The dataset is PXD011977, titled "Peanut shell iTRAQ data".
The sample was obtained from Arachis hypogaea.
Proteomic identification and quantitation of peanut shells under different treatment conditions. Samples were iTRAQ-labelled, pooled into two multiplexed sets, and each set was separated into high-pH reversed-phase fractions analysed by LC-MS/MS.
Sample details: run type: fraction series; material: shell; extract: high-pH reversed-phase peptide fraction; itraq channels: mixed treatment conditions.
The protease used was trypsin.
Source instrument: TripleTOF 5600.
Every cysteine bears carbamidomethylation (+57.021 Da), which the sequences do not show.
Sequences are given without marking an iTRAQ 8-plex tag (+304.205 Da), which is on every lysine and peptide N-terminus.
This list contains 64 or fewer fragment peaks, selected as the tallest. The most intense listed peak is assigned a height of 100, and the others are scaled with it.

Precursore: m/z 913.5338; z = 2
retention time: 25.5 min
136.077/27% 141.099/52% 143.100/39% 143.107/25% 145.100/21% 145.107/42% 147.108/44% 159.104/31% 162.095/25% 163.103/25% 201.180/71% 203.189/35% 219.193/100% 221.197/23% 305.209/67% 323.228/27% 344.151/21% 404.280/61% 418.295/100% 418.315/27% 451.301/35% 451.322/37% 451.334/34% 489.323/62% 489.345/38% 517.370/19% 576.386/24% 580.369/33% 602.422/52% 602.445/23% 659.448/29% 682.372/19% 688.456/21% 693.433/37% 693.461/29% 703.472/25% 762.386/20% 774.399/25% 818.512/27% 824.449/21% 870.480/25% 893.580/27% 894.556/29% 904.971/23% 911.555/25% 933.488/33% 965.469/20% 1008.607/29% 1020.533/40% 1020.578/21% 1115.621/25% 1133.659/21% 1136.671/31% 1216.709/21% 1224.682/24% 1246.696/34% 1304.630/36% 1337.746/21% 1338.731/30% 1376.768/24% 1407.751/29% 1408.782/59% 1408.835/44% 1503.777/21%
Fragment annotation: y1 +K at 451.322; y2 +E at 580.369; y3 +I at 693.433; y6 +N(deam)SI at 1008.607; y8 +TD at 1224.682; y9 +L at 1337.746; y10 +A at 1408.782; b1 +I at 418.295; b3 +AL at 602.422; b4 +T at 703.472; b7 +DN(deam)S at 1020.533; b9 +II at 1246.696; b8-18 at 1115.621
ID: IALTDN(deam)SIIEK
Posterior probability: 0.60
Also possible: other (confidence 0.40)
Observed mass: 1825.053 Da